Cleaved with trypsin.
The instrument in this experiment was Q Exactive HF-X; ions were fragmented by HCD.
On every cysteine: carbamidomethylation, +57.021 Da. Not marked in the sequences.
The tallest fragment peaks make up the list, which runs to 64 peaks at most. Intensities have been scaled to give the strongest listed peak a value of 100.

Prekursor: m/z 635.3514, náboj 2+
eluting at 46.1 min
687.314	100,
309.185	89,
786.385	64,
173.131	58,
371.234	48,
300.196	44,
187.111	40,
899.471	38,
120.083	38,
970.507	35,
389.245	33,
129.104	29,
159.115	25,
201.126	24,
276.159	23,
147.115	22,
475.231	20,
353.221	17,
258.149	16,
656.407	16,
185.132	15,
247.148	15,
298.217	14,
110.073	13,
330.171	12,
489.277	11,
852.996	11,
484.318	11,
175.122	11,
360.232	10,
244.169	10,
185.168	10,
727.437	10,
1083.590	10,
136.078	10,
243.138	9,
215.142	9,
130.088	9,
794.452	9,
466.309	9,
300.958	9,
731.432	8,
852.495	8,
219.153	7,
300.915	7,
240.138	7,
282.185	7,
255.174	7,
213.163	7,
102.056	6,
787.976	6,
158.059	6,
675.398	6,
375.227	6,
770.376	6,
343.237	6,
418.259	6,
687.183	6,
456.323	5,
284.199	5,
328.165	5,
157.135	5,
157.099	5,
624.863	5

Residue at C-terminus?
R (arginine).

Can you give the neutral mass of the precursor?
Take the m/z, subtract 1.00728, multiply what remains by 2, and you get 1268.688 Da.

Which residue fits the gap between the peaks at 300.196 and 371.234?
Gap 71.038: alanine (A), residue mass 71.037.

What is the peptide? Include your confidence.
SVLAIVPDNGER - 99%

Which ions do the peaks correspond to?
{"y6": 687.314, "y7": 786.385, "b4": 371.234, "b3": 300.196, "b2": 187.111, "y8": 899.471, "y9": 970.507, "a2": 159.115, "y4": 475.231, "b4-H2O": 353.221, "LA internal": 185.132, "LAI internal": 298.217, "b5": 484.318, "y1": 175.122, "VL-CO internal": 185.168, "y10": 1083.590, "b5-H2O": 466.309, "b3-H2O": 282.185, "VL internal": 213.163, "immonium E": 102.056, "a4": 343.237, "a5": 456.323, "VLA internal": 284.199, "LA-CO internal": 157.135}

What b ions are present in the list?
b2, b3, b4 and b5.